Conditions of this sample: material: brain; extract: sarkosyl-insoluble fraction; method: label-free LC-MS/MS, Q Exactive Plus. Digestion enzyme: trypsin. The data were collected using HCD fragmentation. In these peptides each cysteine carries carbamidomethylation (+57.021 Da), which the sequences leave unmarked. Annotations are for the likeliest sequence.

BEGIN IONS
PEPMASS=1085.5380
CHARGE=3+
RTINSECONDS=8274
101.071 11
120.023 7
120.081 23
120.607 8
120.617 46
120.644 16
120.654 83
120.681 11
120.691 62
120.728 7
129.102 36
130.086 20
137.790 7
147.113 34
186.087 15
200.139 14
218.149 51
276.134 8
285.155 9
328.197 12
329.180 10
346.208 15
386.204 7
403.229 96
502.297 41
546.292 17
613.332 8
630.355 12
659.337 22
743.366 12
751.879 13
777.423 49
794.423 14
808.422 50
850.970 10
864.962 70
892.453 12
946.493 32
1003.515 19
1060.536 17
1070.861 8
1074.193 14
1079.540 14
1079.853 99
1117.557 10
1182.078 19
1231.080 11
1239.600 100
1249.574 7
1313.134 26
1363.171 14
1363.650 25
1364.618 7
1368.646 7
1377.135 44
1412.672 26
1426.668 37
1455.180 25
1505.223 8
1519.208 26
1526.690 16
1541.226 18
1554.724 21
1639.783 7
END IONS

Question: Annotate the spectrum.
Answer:
m/z 147.11: y1 +K
m/z 218.15: y2 +A
m/z 346.21: y3 +Q
m/z 403.23: y4 +G
m/z 502.30: y5 +V
m/z 630.36: y6 +Q
m/z 777.42: y7 +F
m/z 892.45: y8 +D
m/z 1249.57: y11 +NNE
m/z 1526.69: y13 +YN
m/z 546.29: b9²⁺
m/z 659.34: b11²⁺ +PE
m/z 751.88: b13²⁺ +NA
m/z 808.42: b14²⁺ +I
m/z 864.96: b15²⁺ +I
m/z 946.49: b16²⁺ +Y
m/z 1003.52: b17²⁺ +N
m/z 1060.54: b18²⁺ +N
m/z 1117.56: b19²⁺ +N
m/z 1182.08: b20²⁺ +E
m/z 1239.60: b21²⁺ +D
m/z 1313.13: b22²⁺ +F
m/z 129.10: y1-H2O
m/z 130.09: y1-NH3
m/z 200.14: y2-H2O
m/z 328.20: y3-H2O
m/z 329.18: y3-NH3
m/z 386.20: y4-NH3
m/z 613.33: y6-NH3
m/z 743.37: b13-NH3²⁺
m/z 1231.08: b21-NH3²⁺
m/z 1368.65: b23-NH3²⁺
m/z 1079.54: parent-H2O³⁺
m/z 1079.85: parent-NH3³⁺
m/z 186.09: internal-NA
m/z 276.13: internal-FQ
m/z 285.16: internal-QVG
m/z 101.07: Imm-Q
m/z 120.08: Imm-F

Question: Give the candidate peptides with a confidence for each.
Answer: GICFIRTSRPENAIIYNNNEDFQVGQAK
ID confidence: 0.99
Other candidates: -

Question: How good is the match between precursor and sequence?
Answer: m/z calculated: 1085.5386. Resulting error: -0.5 ppm.

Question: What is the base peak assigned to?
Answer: The peak at m/z 1239.600 is the ion b21²⁺, which here means the first 21 residues (GICFIRTSRPENAIIYNNNED), charge 2+.

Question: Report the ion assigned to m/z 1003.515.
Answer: m/z 1003.515 is labelled b17²⁺, which refers to the first 17 residues (GICFIRTSRPENAIIYN), charge 2+.